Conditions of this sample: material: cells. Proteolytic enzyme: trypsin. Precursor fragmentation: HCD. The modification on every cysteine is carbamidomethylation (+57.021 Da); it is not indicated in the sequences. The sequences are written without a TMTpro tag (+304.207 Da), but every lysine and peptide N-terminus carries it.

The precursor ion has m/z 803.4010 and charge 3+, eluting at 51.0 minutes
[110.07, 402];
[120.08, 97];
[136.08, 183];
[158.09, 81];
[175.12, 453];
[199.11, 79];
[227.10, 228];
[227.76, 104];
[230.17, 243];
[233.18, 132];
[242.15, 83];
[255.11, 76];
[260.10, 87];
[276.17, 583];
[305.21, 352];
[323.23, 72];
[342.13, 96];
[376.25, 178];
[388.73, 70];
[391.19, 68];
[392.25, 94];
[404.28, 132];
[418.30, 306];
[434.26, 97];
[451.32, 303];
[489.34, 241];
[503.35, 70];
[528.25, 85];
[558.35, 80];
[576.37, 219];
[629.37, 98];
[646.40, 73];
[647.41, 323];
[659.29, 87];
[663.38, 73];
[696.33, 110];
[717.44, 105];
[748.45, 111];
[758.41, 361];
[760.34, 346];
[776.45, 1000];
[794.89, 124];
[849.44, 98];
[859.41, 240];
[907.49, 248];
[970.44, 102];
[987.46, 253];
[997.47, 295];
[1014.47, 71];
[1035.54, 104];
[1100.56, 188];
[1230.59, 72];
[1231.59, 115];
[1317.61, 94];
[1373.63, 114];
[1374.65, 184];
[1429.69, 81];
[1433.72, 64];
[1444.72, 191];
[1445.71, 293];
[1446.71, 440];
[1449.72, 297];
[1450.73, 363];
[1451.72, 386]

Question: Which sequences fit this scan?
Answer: LASAEMQGSELQVTMHDTR - almost certain

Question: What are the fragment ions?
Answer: immonium H 110.07, y1-NH3+ 158.09, y1+ 175.12, LQ internal 242.15, MQ internal 260.10, y2+ 276.17, cleaved tag 305.21, y3+ 391.19, b1+ 418.30, b2+ 489.34, y4+ 528.25, b3-H2O+ 558.35, b3+ 576.37, b4+ 647.41, y5+ 659.29, a5+ 748.45, y6+ 760.34, b5+ 776.45, y7+ 859.41, b6+ 907.49, y8-NH3+ 970.44, y8+ 987.46, b7+ 1035.54, y9+ 1100.56, y12+ 1373.63

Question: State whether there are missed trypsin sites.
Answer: Count: 0.

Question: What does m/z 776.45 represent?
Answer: The ion at m/z 776.45 is b5+, corresponding to the first 5 residues (LASAE), charge 1+.

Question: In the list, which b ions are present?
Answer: b1, b2, b3, b4, b5, b6 and b7.

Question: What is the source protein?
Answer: Basal cell adhesion molecule (BCAM, P50895), residues 78 to 96.